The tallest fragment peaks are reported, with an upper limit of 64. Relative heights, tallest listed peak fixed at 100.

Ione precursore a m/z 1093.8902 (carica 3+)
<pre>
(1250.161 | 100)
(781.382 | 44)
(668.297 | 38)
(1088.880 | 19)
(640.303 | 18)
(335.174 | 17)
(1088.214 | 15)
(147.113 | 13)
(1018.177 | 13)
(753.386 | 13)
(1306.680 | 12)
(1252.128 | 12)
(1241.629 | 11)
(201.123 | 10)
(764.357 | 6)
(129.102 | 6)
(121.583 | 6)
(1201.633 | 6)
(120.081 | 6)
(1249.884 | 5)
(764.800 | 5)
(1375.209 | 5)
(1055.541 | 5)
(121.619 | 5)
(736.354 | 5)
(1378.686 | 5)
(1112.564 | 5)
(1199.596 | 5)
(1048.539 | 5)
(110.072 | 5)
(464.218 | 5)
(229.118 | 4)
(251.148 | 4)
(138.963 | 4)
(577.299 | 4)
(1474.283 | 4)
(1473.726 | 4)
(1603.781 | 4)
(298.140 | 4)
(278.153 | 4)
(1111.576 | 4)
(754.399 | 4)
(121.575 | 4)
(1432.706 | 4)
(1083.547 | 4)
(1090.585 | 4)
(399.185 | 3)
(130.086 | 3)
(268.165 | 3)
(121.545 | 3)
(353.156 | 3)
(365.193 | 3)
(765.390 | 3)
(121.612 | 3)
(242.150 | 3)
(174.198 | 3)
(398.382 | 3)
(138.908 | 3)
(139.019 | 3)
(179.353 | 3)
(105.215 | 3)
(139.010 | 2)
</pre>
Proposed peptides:
- DISTNHLPGLLTSLLGLRPEC(cam)EQSALEGMK [0.90]
Precursor mass error: -4.6 ppm | Explained intensity: 69% | Bonds covered: 11 of 29 | Protein match: Proline-, glutamic acid- and leucine-rich protein 1 (Pelp1, Q9DBD5) | Organism: Mus musculus | Measured neutral mass: 3278.649 Da
Peak annotations: 110.072 -> imm H; 129.102 -> y1-18; 130.086 -> y1-17; 147.113 -> y1; 201.123 -> a2; 229.118 -> b2; 251.148 -> internal HL; 268.165 -> internal LPG; 278.153 -> y2; 298.140 -> b3-18; 335.174 -> y3; 353.156 -> internal TNH; 365.193 -> internal NHL; 399.185 -> b4-18; 464.218 -> y4; 577.299 -> y5; 640.303 -> a6; 668.297 -> b6; 753.386 -> a7; 764.357 -> b7-17; 781.382 -> b7; 1048.539 -> b10; 1088.214 -> precursor-17^3; 1201.633 -> y22^2; 1241.629 -> y23-17^2; 1250.161 -> y23^2; 1306.680 -> y24^2; 1375.209 -> y25^2

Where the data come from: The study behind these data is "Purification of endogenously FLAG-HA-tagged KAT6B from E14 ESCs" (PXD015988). Sampled organism(s): Mus musculus. Sample conditions: strain: E14 embryonic stem cells; material: nuclear extract; genotype: endogenous N-terminal FLAG-HA-tagged Kat6b; treatment: FLAG affinity purification, bait KAT6B; extract: anti-FLAG pull-down eluate, in-gel trypsin digest. The digesting enzyme was trypsin. The spectra come from Orbitrap Fusion Lumos, and fragmentation was by HCD.